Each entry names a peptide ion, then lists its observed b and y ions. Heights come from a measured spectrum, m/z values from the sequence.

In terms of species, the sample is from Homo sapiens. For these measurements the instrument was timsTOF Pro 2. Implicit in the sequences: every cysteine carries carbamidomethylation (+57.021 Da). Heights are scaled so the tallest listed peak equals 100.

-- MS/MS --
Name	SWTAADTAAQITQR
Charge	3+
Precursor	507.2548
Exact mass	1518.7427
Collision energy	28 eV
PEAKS
404.225[100] "y3"
517.309[64] "y4"
716.405[48] "y6"
502.262[44] "y9²⁺"
645.368[42] "y5"
1074.554[31] "y10"
787.442[23] "y7"
274.119[22] "b2"
875.389[21] "b9"
632.267[17] "b6"
1145.591[11] "y11"
446.203[10] "b4"
1003.517[9] "y9"
517.241[9] "b5"
733.315[9] "b7"

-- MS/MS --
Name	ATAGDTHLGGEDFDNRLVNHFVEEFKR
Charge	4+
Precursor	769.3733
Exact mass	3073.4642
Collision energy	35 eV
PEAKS
708.367[100] "y5"
807.436[97] "y6"
652.841[94] "y10²⁺"
1125.481[91] "b12"
579.325[80] "y4"
546.285[70] "y8²⁺"
603.307[68] "y9²⁺"
935.440[68] "b18²⁺"
992.461[58] "b19²⁺"
767.368[57] "b8"
416.178[56] "b5"
829.364[53] "b16²⁺"
244.129[52] "b3"
477.756[51] "y7²⁺"
824.390[48] "b9"
1060.991[41] "b20²⁺"
450.282[31] "y3"
709.383[29] "y11²⁺"
1387.576[29] "b14"
1134.525[28] "b21²⁺"
1313.102[24] "b24²⁺"
1091.563[22] "y8"
654.284[21] "b7"
1010.454[15] "b11"
954.504[12] "y7"
1154.559[11] "y19²⁺"
844.455[10] "y13²⁺"
1211.101[10] "y20²⁺"

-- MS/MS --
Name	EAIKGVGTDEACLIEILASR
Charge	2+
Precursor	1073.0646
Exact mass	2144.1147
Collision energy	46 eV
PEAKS
559.356[100] "y5"
598.356[79] "b6"
655.377[53] "b7"
1547.773[49] "y14"
801.483[48] "y7"
499.287[37] "b5"
333.188[28] "y3"
871.452[26] "b9"
1274.677[26] "y11"
1490.752[26] "y13"
1389.704[15] "y12"
446.272[14] "y4"
688.399[14] "y6"
1000.495[14] "b10"
1074.598[14] "y9"
1145.635[14] "y10"
756.425[12] "b8"

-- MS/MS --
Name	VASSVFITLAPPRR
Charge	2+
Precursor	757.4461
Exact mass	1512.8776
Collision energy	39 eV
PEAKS
525.326[100] "y4"
596.363[61] "y5"
345.177[50] "b4"
709.447[42] "y6"
1070.647[42] "y9"
1169.715[40] "y10"
1343.779[33] "y12"
989.567[31] "b10"
810.494[20] "y7"
1339.773[18] "b13"
444.245[18] "b5"
923.578[18] "y8"
428.273[8] "y3"
591.314[8] "b6"

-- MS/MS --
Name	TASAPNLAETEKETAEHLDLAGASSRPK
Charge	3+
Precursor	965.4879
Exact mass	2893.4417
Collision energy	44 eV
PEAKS
626.344[100] "y12²⁺"
1061.519[84] "b20²⁺"
1282.651[84] "y24²⁺"
1120.561[82] "y21²⁺"
956.468[71] "b10"
1114.621[64] "y11"
947.463[60] "b18²⁺"
1326.149[57] "b26²⁺"
969.998[55] "y18²⁺"
1318.170[51] "y25²⁺"
702.389[50] "y7"
890.921[50] "b17²⁺"
886.510[42] "y9"
331.161[41] "b4"
905.476[39] "y17²⁺"
655.341[38] "b7"
841.429[38] "y16²⁺"
1085.043[29] "y20²⁺"
1097.037[21] "b21²⁺"
1234.125[21] "y23²⁺"
773.426[13] "y8"
1161.066[11] "b23²⁺"
1361.686[11] "y26²⁺"
1643.776[10] "b16"
1681.850[10] "y16"

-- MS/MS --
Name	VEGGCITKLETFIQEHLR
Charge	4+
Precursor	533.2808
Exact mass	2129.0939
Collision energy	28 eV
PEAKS
682.363[100] "y5"
398.227[66] "y6²⁺"
1043.563[38] "y8"
425.262[33] "y3"
757.920[32] "y12²⁺"
795.447[30] "y6"
942.516[30] "y7"
554.305[12] "y4"
717.324[11] "b7"

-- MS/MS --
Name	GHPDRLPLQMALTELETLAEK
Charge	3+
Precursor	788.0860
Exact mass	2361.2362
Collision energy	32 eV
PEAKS
608.816[100] "b11²⁺"
507.778[81] "b9²⁺"
573.298[70] "b10²⁺"
609.335[69] "y11²⁺"
1084.585[67] "y19²⁺"
715.882[63] "b13²⁺"
690.367[58] "y6"
780.404[50] "b14²⁺"
1014.548[50] "b9"
1146.625[50] "y10"
195.088[44] "b2"
1033.541[44] "y9"
674.855[42] "y12²⁺"
1036.059[40] "y18²⁺"
460.277[37] "y4"
803.451[27] "y7"
676.353[22] "b6"
665.358[20] "b12²⁺"
1348.703[13] "y12"
1044.051[11] "b19²⁺"
1145.588[11] "b10"
561.324[10] "y5"
932.494[10] "y8"
1217.662[10] "y11"

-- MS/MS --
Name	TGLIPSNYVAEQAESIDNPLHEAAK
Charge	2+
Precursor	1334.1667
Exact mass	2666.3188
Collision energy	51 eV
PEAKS
1194.611[100] "y11"
765.425[75] "y7"
1394.691[44] "y13"
555.289[42] "y5"
879.468[23] "y8"

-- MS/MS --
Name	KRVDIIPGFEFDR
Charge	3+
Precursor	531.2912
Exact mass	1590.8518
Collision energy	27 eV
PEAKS
770.347[100] "y6"
437.214[95] "y3"
434.203[86] "y7²⁺"
725.467[67] "b6"
612.383[40] "b5"
499.299[39] "b4"
867.400[39] "y7"
713.325[21] "y5"

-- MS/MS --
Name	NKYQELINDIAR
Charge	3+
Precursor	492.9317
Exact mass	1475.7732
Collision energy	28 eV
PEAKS
534.267[100] "b4"
588.310[81] "y5"
776.394[69] "b6"
663.310[58] "b5"
359.240[48] "y3"
474.267[48] "y4"
701.394[40] "y6"
943.521[32] "y8"
814.478[22] "y7"
243.145[22] "b2"
406.208[10] "b3"
1118.548[10] "b9"

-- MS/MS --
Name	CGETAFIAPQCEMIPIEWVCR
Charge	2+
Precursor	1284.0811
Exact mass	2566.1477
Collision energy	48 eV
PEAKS
519.187[100] "b5"
434.218[71] "y3"
959.477[68] "y7"
779.339[52] "b7"
448.150[51] "b4"
1072.561[34] "y8"
620.297[33] "y4"
666.255[32] "b6"
850.376[31] "b8"
749.340[26] "y5"
1608.686[13] "b14"

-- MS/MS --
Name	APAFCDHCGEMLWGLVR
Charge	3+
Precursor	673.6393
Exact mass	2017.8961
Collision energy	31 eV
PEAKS
925.910[100] "y15²⁺"
444.293[92] "y4"
1060.561[69] "y9"
480.179[66] "b8²⁺"
679.329[61] "y11²⁺"
974.437[61] "y16²⁺"
638.731[55] "b11²⁺"
315.690[53] "y5²⁺"
695.273[53] "b12²⁺"
1389.538[53] "b12"
630.372[47] "y5"
890.392[45] "y14²⁺"
1220.591[45] "y10"
816.858[43] "y13²⁺"
736.842[30] "y12²⁺"
743.456[30] "y6"
508.689[29] "b9²⁺"
400.163[26] "b7²⁺"
387.271[25] "y3"
874.497[25] "y7"
573.211[24] "b10²⁺"
1357.650[13] "y11"
1003.539[11] "y8"
1145.414[11] "b10"

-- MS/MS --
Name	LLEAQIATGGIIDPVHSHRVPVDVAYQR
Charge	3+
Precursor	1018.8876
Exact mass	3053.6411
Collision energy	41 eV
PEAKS
555.314[100] "b5"
668.398[80] "b6"
1194.133[64] "y22²⁺"
954.525[46] "b10"
356.218[43] "b3"
427.255[40] "b4"
1108.090[35] "y20²⁺"
1079.579[34] "y19²⁺"
831.945[33] "y14²⁺"
636.346[26] "y5"
937.985[24] "y16²⁺"
1158.614[24] "y21²⁺"
1051.069[23] "y18²⁺"
1314.704[21] "y24²⁺"
782.411[13] "y13²⁺"
897.504[13] "b9"
840.483[12] "b8"
880.471[12] "y15²⁺"
1250.675[11] "y23²⁺"
1295.211[11] "b25²⁺"
1295.721[11] "b13"
713.881[10] "y12²⁺"
739.435[10] "b7"
994.527[10] "y17²⁺"

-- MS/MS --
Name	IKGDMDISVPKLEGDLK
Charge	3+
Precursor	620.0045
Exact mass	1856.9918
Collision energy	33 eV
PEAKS
899.520[100] "y8"
450.263[62] "y8²⁺"
561.288[59] "y5"
657.369[45] "y12²⁺"
674.372[45] "y6"
543.314[37] "y10²⁺"
1198.704[34] "y11"
872.961[33] "y16²⁺"
1085.620[30] "y10"
808.914[26] "y15²⁺"
414.235[19] "b4"
660.302[19] "b6"
860.418[18] "b8"
599.856[17] "y11²⁺"
499.798[16] "y9²⁺"
260.197[14] "y2"
998.588[14] "y9"
773.386[13] "b7"
959.487[8] "b9"
1444.772[8] "y13"
545.275[7] "b5"
242.186[6] "b2"
802.467[6] "y7"